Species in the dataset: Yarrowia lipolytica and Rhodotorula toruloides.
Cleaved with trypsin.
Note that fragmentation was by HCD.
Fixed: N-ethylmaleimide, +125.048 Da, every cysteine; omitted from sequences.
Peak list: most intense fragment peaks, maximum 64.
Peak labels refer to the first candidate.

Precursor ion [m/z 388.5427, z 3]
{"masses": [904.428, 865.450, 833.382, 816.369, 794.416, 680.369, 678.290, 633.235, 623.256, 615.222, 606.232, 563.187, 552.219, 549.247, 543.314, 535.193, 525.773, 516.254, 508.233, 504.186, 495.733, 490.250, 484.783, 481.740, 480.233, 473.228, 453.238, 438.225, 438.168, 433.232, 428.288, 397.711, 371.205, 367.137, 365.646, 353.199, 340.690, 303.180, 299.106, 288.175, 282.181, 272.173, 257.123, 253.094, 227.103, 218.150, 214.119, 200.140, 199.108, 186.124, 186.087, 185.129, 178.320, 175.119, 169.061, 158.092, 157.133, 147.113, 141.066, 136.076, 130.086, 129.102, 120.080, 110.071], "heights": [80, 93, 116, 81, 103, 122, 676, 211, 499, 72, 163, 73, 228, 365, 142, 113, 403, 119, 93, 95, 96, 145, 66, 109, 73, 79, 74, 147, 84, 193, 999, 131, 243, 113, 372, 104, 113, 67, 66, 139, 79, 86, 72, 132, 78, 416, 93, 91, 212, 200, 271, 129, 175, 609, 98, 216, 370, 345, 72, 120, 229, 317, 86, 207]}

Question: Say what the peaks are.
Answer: 147.113 is y1 +K, 218.150 is y2 +A, 428.288 is y4 +PL, 543.314 is y5 +D, 680.369 is y6 +H, 340.690 is y6(2+), 794.416 is y7 +N, 397.711 is y7(2+), 865.450 is y8 +A, 433.232 is y8(2+), 490.250 is y9(2+) +N, 525.773 is y10(2+) +A, 185.129 is b2 +IA, 833.382 is b8, 129.102 is y1-H2O, 130.086 is y1-NH3, 200.140 is y2-H2O, 481.740 is y9-NH3(2+), 816.369 is b8-NH3, 157.133 is a2, 257.123 is int(ANA), 282.181 is int(PLA), 367.137 is int(NHD), 110.071 is imm. H

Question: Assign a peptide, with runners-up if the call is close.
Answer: {"IANANHDPLAK": "99%"}

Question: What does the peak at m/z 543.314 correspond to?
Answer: m/z 543.314 is assigned as y5, that is, the last 5 residues (DPLAK), charge 1+.

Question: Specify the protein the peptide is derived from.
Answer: RHTO0S03e12024g1_1 (RHTO0S_03e12024g, A0A061AM98, Rhodotorula toruloides), residues 480 to 490 (shared; other genes: 2).

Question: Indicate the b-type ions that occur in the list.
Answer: b2 and b8.

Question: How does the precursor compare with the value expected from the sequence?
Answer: The calculated value is m/z 388.5438, and the resulting error is -2.7 ppm.